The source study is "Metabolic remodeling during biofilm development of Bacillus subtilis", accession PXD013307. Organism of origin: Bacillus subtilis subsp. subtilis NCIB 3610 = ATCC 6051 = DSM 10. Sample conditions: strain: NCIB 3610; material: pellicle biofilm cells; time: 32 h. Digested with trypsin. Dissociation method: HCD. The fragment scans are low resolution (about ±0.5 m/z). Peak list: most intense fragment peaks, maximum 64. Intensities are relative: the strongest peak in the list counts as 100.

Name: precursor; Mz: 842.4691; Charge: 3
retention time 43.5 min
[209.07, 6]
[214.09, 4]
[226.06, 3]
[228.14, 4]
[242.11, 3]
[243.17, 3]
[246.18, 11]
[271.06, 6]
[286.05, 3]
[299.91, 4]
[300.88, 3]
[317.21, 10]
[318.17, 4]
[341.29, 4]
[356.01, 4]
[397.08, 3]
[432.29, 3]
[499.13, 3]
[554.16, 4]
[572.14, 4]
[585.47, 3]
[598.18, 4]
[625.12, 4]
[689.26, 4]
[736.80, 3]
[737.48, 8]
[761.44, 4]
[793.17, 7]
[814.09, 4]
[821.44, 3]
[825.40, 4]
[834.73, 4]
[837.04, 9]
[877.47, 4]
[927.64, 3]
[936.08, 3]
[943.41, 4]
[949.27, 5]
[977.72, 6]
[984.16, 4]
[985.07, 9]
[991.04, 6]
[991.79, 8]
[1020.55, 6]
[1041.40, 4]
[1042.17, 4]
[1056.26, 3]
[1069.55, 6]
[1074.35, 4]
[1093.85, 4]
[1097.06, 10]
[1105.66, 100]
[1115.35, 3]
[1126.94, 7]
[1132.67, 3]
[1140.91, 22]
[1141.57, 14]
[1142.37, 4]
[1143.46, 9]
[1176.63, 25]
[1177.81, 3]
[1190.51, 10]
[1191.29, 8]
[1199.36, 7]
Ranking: {"KLVGEMREPFLQRPLGELDAVK": "almost certain"}
Elemental formula: C113H189N31O32S; Calculated monoisotopic mass: 2524.3836 Da; Mass error: +0.8 ppm; Backbone bonds with an ion: 8 of 21; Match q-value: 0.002; Organism: Bacillus subtilis; Order taken from the database: G4-E8, P9-R13, P14-L18, V21-K22
Fragment ions:
m/z 214.09: a2
m/z 228.14: y2-H2O
m/z 242.11: b2
m/z 246.18: y2
m/z 317.21: y3
m/z 341.29: b3
m/z 432.29: y4
m/z 737.48: b19^3
m/z 793.17: b13^2
m/z 943.41: b8
m/z 1140.91: b20^2
m/z 1190.51: b21^2 or y21-H2O^2
m/z 1199.36: y21^2